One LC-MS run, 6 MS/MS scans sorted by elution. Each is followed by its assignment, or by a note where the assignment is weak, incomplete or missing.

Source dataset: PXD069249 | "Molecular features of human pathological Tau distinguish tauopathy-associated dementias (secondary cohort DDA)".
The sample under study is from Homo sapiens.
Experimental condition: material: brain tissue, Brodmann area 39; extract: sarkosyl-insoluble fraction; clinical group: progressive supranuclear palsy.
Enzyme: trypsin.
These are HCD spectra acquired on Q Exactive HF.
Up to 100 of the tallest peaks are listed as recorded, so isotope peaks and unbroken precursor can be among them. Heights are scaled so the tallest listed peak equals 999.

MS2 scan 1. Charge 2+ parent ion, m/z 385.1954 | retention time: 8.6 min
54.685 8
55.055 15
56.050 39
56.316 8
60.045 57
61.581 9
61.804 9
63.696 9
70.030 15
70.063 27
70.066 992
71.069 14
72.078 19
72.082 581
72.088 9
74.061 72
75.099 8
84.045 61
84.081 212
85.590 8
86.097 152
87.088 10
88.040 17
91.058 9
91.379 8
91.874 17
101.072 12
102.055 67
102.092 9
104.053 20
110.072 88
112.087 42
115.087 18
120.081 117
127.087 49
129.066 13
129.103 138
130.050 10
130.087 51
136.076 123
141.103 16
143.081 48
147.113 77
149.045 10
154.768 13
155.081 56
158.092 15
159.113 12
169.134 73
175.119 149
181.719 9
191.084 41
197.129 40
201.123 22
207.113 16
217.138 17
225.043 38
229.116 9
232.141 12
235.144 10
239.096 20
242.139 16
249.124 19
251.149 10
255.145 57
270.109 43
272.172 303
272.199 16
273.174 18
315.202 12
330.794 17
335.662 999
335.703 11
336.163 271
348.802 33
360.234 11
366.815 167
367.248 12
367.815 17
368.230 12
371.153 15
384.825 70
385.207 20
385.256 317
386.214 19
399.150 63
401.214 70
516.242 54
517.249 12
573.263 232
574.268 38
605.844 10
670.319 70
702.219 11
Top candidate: VPGDEPR (firm)
Error: -0.5 ppm | Matched intensity: 64% | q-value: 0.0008 | Protein match: 2',3'-cyclic-nucleotide 3'-phosphodiesterase (CNP, P09543) | Residues the ladder does not order: none
Fragment assignments:
  70.066 imm(P)
  71.069 imm(P) 13C
  72.082 imm(V)
  84.045 imm(E-H2O)
  88.040 imm(D)
  102.055 imm(E)
  112.087 imm(R-NH3)
  127.087 internal PG-CO
  155.081 internal PG
  158.092 y1-NH3
  169.134 a2
  175.119 y1
  197.129 b2
  255.145 y2-NH3
  270.109 internal PGD
  272.172 y2
  273.174 y2 13C
  335.662 y6++
  336.163 y6++ 13C
  399.150 internal PGDE
  401.214 y3
  516.242 y4
  517.249 y4 13C
  573.263 y5
  574.268 y5 13C
  670.319 y6

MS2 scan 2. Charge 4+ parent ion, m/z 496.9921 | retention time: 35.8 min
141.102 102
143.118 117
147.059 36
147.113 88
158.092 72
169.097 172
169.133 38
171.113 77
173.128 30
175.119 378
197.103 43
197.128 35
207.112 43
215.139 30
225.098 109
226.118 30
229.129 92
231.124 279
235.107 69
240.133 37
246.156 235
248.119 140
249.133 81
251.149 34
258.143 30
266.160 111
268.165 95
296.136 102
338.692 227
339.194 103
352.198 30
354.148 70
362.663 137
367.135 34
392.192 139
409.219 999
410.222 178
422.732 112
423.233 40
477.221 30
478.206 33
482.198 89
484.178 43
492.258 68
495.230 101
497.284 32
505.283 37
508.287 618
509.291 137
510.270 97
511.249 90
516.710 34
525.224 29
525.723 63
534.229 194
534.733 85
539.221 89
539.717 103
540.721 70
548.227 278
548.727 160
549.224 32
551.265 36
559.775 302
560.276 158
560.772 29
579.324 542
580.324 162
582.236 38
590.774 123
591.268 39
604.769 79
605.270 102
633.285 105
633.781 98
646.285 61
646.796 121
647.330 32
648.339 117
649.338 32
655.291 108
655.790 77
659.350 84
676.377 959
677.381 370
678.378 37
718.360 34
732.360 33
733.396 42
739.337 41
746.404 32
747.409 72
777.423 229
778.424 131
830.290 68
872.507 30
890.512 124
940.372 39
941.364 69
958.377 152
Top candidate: KHNN[+0.9840]C[+71.0371]MASHLTPAVYAR (good); KHN[+0.9840]NC[+71.0371]MASHLTPAVYAR (speculative)
Localization is not certain.
Error: -0.7 ppm | Matched intensity: 72% | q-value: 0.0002 | Protein match: Creatine kinase U-type, mitochondrial (CKMT1A, P12532) | Residues the ladder does not order: K1-H2, N3-N4, C5-S8
Fragment assignments (first sequence):
  141.102 internal PA-CO
  143.118 internal AV-CO
  158.092 y1-NH3
  169.097 internal PA
  171.113 internal AV
  175.119 y1
  197.103 internal SH-CO
  197.128 internal LT-H2O
  207.112 internal YA-CO
  215.139 internal LT
  225.098 internal SH
  229.129 y2-NH3
  235.107 internal YA
  246.156 y2
  248.119 b4++
  249.133 b2-NH3
  251.149 internal HL
  266.160 b2
  268.165 internal PAV
  296.136 internal ASH
  338.692 y6++
  339.194 y6++ 13C
  352.198 internal HLT
  367.135 internal HNN[+0.9840]
  392.192 y3-NH3
  409.219 y3
  410.222 y3 13C
  477.221 b4-H2O
  478.206 b4-NH3
  495.230 b4
  505.283 y9-H2O++
  508.287 y4
  509.291 y4 13C
  539.221 b9-H2O++
  539.717 b9-NH3++
  548.227 b9++
  548.727 b9++ 13C
  549.224 b9++ 13C2
  579.324 y5
  580.324 y5 13C
  604.769 b10++
  605.270 b10++ 13C
  646.285 b11-H2O++
  655.291 b11++
  655.790 b11++ 13C
  659.350 y6-NH3
  676.377 y6
  677.381 y6 13C
  678.378 y6 13C2
  739.337 b13++
  777.423 y7
  778.424 y7 13C
  890.512 y8
  940.372 b8-H2O
  941.364 b8-NH3
  958.377 b8

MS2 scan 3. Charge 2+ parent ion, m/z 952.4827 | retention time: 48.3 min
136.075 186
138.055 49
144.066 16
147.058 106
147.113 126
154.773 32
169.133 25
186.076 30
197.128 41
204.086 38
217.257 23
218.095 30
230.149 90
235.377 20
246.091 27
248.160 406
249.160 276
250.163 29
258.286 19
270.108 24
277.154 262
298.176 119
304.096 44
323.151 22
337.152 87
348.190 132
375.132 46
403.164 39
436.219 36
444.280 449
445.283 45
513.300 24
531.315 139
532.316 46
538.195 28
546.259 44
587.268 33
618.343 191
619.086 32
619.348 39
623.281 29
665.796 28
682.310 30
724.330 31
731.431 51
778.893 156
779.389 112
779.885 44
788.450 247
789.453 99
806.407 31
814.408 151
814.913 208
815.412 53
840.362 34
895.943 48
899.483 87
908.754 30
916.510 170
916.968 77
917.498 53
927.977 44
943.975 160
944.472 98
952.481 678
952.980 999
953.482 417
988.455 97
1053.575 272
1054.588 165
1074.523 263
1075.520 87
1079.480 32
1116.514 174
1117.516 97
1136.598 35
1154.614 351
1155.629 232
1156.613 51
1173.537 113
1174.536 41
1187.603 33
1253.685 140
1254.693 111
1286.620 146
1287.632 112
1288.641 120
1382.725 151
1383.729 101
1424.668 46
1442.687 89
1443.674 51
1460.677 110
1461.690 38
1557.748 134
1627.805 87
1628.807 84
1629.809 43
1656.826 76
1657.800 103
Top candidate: not identified

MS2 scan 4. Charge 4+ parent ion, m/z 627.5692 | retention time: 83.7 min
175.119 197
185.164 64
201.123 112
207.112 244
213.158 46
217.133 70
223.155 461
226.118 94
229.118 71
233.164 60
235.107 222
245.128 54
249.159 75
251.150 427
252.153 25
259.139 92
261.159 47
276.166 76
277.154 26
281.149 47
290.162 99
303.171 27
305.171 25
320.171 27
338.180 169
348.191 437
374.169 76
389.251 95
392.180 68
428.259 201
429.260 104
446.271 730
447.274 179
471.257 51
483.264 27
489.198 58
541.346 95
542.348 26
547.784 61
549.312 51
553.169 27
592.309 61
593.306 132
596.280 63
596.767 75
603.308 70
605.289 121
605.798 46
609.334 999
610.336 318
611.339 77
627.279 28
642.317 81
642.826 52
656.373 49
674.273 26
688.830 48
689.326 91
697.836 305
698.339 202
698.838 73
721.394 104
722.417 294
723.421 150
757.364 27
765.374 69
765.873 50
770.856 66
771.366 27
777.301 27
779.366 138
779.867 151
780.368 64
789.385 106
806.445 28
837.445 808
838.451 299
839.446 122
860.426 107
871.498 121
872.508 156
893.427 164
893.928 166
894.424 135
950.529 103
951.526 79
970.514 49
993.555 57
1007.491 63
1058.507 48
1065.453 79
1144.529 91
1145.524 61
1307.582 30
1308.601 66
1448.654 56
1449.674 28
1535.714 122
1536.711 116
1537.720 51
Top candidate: HISPSAKPFEN[+0.9840]GQYLDIYGITR (firm)
Error: -0.6 ppm | Matched intensity: 68% | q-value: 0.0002 | Protein match: Neuronal growth regulator 1 (NEGR1, Q7Z3B1) | Residues the ladder does not order: H1-I2, P4-A6, P8-F9, N11-Q13
Fragment assignments:
  175.119 y1
  201.123 internal IS
  217.133 internal PF-CO
  223.155 a2
  229.118 internal LD
  245.128 internal PF
  249.159 internal YL-CO
  251.150 b2
  252.153 b2 13C
  259.139 y2-NH3
  276.166 y2
  277.154 internal YL
  305.171 y5++
  320.171 b3-H2O
  338.180 b3
  374.169 internal PFE
  389.251 y3
  392.180 internal YLD
  428.259 y4-H2O
  429.260 y4-H2O 13C
  446.271 y4
  447.274 y4 13C
  483.264 b9++
  489.198 internal PFEN[+0.9840]
  547.784 b10++
  592.309 y5-NH3
  593.306 b6
  609.334 y5
  610.336 y5 13C
  611.339 y5 13C2
  674.273 internal PFEN[+0.9840]GQ
  688.830 b13-H2O++
  689.326 b13-NH3++
  697.836 b13++
  698.339 b13++ 13C
  698.838 b13++ 13C2
  721.394 b7
  722.417 y6
  723.421 y6 13C
  770.856 b14-NH3++
  779.366 b14++
  779.867 b14++ 13C
  780.368 b14++ 13C2
  837.445 y7
  838.451 y7 13C
  893.427 b16++
  893.928 b16++ 13C
  894.424 b16++ 13C2
  950.529 y8
  951.526 y8 13C

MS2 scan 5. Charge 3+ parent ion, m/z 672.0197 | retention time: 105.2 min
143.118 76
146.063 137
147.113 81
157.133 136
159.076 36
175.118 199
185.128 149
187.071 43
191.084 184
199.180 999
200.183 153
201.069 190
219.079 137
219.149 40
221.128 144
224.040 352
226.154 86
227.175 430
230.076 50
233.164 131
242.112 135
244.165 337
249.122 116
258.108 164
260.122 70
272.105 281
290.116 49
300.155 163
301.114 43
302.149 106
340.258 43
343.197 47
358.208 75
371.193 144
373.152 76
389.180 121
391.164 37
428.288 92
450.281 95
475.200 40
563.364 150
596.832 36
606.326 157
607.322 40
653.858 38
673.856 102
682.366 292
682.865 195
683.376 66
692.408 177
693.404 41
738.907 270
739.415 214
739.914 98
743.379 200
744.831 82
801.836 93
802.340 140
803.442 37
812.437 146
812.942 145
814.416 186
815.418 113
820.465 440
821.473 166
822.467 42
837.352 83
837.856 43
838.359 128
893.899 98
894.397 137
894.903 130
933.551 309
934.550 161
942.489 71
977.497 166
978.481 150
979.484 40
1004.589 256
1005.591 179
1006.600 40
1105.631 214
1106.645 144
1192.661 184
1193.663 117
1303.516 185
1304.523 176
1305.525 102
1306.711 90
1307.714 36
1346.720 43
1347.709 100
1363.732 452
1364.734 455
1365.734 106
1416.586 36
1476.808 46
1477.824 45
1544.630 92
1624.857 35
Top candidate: MSATFIGNSTAIQELFKR (good)
Error: +1.0 ppm | Matched intensity: 47% | Residues the ladder does not order: M1-S2, F16-K17
Fragment assignments:
  175.118 y1
  191.084 a2
  201.069 b2-H2O
  219.079 b2
  242.112 internal SAT-H2O
  260.122 internal SAT
  272.105 b3-H2O
  290.116 b3
  371.193 internal IQE
  373.152 b4-H2O
  391.164 b4
  450.281 y3
  563.364 y4
  596.832 y10++
  653.858 y11++
  673.856 y12-NH3++
  682.366 y12++
  682.865 y12++ 13C
  692.408 y5
  738.907 y13++
  739.415 y13++ 13C
  739.914 y13++ 13C2
  803.442 y6-NH3
  812.437 y14++
  812.942 y14++ 13C
  820.465 y6
  821.473 y6 13C
  933.551 y7
  934.550 y7 13C
  1004.589 y8
  1005.591 y8 13C
  1006.600 y8 13C2
  1105.631 y9
  1192.661 y10
  1193.663 y10 13C
  1306.711 y11
  1307.714 y11 13C
  1363.732 y12
  1364.734 y12 13C
  1365.734 y12 13C2
  1476.808 y13
  1477.824 y13 13C

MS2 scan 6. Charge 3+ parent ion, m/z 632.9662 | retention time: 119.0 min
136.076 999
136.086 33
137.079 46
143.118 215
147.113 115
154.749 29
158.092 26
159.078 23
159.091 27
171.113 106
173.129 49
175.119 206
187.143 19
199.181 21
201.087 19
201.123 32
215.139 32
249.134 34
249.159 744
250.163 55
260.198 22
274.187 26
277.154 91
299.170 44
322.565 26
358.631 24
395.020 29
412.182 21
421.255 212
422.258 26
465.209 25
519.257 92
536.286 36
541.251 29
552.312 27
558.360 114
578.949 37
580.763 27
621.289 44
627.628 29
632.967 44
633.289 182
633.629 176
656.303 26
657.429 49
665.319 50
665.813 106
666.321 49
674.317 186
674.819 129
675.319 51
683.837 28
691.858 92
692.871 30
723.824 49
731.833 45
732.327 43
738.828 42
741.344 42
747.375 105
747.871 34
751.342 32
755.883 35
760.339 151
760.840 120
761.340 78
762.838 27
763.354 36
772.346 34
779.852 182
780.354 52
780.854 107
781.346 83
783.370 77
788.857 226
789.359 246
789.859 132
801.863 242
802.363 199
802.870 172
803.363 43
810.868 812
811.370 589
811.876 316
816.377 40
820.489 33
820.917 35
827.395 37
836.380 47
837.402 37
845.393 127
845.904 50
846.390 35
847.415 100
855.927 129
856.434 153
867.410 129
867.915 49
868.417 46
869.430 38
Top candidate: YITGDQLGALYQDFVR with a calcium ion in place of two protons (+37.947 Da) (unlocalised) (good)
Protein match: Gamma-enolase (ENO2, P09104)
Fragment assignments:
  136.076 imm(Y)
  137.079 imm(Y) 13C
  143.118 internal LG-CO
  158.092 y1-NH3
  159.078 internal TG
  171.113 internal LG
  175.119 y1
  187.143 internal IT-CO
  215.139 internal IT
  249.159 a2
  250.163 a2 13C
  274.187 y2
  277.154 b2
  299.170 internal QLG
  421.255 y3
  422.258 y3 13C
  519.257 y4-NH3
  536.286 y4
  632.967 p+++
  731.833 y12++
  751.342 y13-H2O++
  760.339 y13++
  760.840 y13++ 13C
  761.340 y13++ 13C2
  801.863 y14-H2O++
  802.363 y14-H2O++ 13C
  802.870 y14-H2O++ 13C2
  810.868 y14++
  811.370 y14++ 13C
  811.876 y14++ 13C2
  827.395 y6
  867.410 y15++
  867.915 y15++ 13C
  868.417 y15++ 13C2